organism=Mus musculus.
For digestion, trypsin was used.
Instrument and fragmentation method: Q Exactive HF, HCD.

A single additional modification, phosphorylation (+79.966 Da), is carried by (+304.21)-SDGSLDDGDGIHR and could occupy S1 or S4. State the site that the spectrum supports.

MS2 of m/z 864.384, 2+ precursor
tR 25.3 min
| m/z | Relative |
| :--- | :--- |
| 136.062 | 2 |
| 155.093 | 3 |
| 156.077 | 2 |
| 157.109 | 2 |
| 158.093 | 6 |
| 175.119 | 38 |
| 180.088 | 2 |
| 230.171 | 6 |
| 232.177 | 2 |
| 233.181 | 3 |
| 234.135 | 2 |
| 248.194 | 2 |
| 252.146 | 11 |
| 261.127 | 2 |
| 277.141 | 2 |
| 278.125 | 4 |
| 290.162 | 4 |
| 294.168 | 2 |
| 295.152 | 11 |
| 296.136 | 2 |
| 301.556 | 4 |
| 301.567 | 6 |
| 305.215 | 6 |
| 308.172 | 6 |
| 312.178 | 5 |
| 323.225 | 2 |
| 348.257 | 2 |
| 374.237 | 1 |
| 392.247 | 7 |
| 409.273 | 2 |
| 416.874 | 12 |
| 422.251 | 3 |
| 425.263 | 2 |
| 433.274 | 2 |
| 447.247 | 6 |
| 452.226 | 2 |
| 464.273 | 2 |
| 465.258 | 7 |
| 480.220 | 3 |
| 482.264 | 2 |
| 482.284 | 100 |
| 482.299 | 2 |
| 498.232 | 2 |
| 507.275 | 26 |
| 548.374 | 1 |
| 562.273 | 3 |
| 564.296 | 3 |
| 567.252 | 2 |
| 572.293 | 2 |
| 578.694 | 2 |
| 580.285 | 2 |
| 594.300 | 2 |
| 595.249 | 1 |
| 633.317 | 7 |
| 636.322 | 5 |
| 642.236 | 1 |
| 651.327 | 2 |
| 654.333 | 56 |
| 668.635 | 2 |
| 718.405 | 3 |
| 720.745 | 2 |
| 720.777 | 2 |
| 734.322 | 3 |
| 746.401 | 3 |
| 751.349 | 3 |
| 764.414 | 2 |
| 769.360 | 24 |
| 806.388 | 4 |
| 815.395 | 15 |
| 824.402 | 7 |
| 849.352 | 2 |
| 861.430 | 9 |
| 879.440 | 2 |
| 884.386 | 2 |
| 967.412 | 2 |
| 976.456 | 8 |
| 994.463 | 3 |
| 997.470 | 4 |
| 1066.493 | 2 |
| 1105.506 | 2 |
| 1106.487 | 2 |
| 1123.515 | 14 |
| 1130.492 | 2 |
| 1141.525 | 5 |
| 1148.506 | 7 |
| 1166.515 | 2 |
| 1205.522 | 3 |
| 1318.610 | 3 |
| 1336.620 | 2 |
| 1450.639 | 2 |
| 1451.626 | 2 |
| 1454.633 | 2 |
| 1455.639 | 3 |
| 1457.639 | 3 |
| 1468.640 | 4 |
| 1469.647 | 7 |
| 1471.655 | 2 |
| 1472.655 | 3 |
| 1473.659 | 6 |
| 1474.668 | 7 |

site: S4 | peptide: (+304.21)-SDGS(+79.97)LDDGDGIHR. The signal assigned to b1 at 392.247, b2 at 507.275 and b3 at 564.296 is compatible with S4 and not with S1.

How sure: 0.99
Peak assignments:
482.284 → y4
654.333 → y6
175.119 → y1
507.275 → b2
769.360 → y7
815.395 → parent-H3PO4++
1123.515 → y11-H3PO4
295.152 → y2-NH3
861.430 → b6-H3PO4
976.456 → b7-H3PO4
633.317 → b4-H3PO4
465.258 → y4-NH3
1148.506 → b9-H3PO4
392.247 → b1
308.172 → int. GIH
305.215 → intact tag
158.093 → y1-NH3
312.178 → y2
636.322 → y6-H2O
997.470 → y9
564.296 → b3
751.349 → y7-H2O
746.401 → b5-H3PO4
1205.522 → b10-H3PO4
1318.610 → b11-H3PO4
464.273 → y4-H2O
884.386 → y8
425.263 → y3
294.168 → y2-H2O
580.285 → y5-NH3
1066.493 → y10-H3PO4
157.109 → y1-H2O